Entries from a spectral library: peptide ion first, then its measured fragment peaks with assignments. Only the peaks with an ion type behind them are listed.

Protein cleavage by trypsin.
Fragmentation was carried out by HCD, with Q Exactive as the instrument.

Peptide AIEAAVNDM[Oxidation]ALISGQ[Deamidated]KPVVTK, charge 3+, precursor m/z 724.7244
- 157.134	100.0 a2
- 173.092	7.7 internal EA-CO
- 183.077	3.7 internal EA-H2O
- 185.128	56.7 b2
- 197.128	7.6 internal PV
- 201.087	13.3 internal EA
- 214.119	4.7 internal VN
- 219.080	4.5 internal M[Oxidation]A
- 230.150	3.5 y2-H2O
- 243.134	6.6 internal IE
- 248.160	23.4 y2
- 254.113	6.9 internal EAA-H2O
- 263.069	3.4 internal DM[Oxidation]
- 272.124	20.3 internal EAA
- 296.197	5.1 internal PVV
- 314.171	29.2 b3
- 329.145	4.5 internal VND
- 334.107	6.7 internal DM[Oxidation]A
- 347.229	11.0 y3
- 371.192	3.2 internal EAAV
- 377.112	10.8 internal NDM[Oxidation]
- 385.208	16.2 b4
- 424.292	3.3 internal KPVV
- 428.251	4.5 a5
- 448.150	14.7 internal NDM[Oxidation]A
- 456.245	8.1 b5
- 472.774	3.2 y9++
- 543.350	34.5 y5
- 671.445	9.4 y6
- 694.895	3.2 y13++
- 695.396	4.9 y13++ 13C
- 752.411	5.8 y14++
- 777.432	6.7 y15-CH4SO++
- 777.932	7.4 y15-CH4SO++ 13C
- 809.429	15.9 y15++
- 857.510	14.8 y8
- 858.963	7.1 y16++
- 862.481	4.0 y17-CH4SO++
- 862.985	4.8 y17-CH4SO++ 13C
- 894.483	8.4 y17++
- 930.002	4.5 y18++
- 944.542	48.0 y9
- 994.518	3.8 y19++
- 995.022	5.3 y19++ 13C
- 1057.627	31.5 y10
- 1170.713	14.9 y11
- 1241.748	8.5 y12
- 1617.859	3.6 y15
- 1618.851	3.9 y15 13C
Certainty: confident, 98%